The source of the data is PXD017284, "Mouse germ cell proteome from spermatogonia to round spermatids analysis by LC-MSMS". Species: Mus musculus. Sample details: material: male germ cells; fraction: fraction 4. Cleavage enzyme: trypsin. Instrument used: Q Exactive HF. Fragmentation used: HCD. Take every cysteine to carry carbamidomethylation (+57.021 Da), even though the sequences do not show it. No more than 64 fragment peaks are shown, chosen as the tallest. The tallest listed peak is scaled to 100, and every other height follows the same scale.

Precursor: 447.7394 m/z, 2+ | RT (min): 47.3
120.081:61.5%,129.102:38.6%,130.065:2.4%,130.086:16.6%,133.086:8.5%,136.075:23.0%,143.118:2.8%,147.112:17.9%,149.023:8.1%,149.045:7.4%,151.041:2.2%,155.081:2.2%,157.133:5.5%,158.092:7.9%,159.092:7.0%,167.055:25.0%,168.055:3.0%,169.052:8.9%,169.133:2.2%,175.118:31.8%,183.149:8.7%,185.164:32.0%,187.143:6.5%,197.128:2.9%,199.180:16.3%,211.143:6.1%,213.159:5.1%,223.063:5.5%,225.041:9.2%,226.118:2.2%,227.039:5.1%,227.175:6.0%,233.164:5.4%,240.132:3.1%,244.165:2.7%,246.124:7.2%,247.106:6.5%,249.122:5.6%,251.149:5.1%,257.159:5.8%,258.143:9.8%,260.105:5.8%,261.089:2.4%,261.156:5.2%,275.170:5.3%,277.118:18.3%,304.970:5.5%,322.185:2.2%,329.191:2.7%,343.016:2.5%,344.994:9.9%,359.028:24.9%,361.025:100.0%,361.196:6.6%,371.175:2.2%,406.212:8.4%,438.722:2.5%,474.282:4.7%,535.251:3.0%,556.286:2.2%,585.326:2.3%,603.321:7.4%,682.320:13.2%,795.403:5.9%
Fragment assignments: imm(F) (120.081), y(1)-H2O+ (129.102), y(1)-NH3+ (130.086), y(1)+ (147.112), a(2)+ (185.164), b(2)+ (213.159), y(2)-H2O+ (257.159), y(2)-NH3+ (258.143), y(2)+ (275.170), y(3)+ (406.212), y(4)+ (535.251), y(5)+ (682.320), y(6)+ (795.403)
Top candidate: VLFEMQK (0.99)
Modifications: none | Formula: C41H67N9O11S | Precursor mass error: -4.3 ppm | Bond coverage: 6 of 6 | Protein match: DENN domain containing 4A (Dennd4a, E9Q8V6) | Residues: 833-839